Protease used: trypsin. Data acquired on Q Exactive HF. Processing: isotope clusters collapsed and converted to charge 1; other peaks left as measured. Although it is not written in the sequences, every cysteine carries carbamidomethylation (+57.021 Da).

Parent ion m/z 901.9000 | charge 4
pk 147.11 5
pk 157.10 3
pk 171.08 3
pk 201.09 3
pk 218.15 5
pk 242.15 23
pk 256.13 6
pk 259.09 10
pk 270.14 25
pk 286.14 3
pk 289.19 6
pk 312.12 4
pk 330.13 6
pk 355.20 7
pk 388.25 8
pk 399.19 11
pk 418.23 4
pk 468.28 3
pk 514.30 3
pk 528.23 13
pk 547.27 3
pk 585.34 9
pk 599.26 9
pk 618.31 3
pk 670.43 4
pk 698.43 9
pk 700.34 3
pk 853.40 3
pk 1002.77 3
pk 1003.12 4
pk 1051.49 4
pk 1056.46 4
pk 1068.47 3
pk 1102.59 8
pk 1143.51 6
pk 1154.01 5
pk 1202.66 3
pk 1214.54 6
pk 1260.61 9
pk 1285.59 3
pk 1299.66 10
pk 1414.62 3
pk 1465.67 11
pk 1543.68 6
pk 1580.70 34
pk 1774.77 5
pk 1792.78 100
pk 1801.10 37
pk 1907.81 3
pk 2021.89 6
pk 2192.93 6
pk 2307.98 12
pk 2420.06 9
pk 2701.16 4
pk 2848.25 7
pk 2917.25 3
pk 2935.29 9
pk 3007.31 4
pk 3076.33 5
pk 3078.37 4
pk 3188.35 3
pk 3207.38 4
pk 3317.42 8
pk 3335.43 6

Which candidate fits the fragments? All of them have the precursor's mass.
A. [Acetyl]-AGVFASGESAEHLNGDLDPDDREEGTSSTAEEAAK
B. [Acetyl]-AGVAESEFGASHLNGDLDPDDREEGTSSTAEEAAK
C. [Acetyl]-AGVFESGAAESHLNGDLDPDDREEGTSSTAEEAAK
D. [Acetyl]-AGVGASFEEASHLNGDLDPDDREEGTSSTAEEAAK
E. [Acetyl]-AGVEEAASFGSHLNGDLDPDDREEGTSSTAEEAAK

Candidate E: [Acetyl]-AGVEEAASFGSHLNGDLDPDDREEGTSSTAEEAAK.

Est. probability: 0.99
Assigned peaks: 147.11 (y1), 157.10 (internal-GV), 171.08 (b2), 201.09 (internal-EA), 218.15 (y2), 242.15 (a3), 259.09 (internal-EE), 270.14 (b3), 286.14 (internal-GVE), 289.19 (y3), 312.12 (internal-EEA-H2O), 330.13 (internal-EEA), 399.19 (b4), 418.23 (y4), 528.23 (b5), 547.27 (y5), 599.26 (b6), 618.31 (y6), 1002.77 (y29^3+), 1051.49 (y11), 1068.47 (y20^2+), 1154.01 (y22^2+), 1465.67 (y14), 1580.70 (y15), 1774.77 (y17-H2O), 1792.78 (y17), 1907.81 (y18), 2192.93 (y21), 2420.06 (y23), 2701.16 (y26), 2848.25 (y27), 2917.25 (y28-H2O), 2935.29 (y28), 3188.35 (y31-H2O), 3317.42 (y32-H2O), 3335.43 (y32)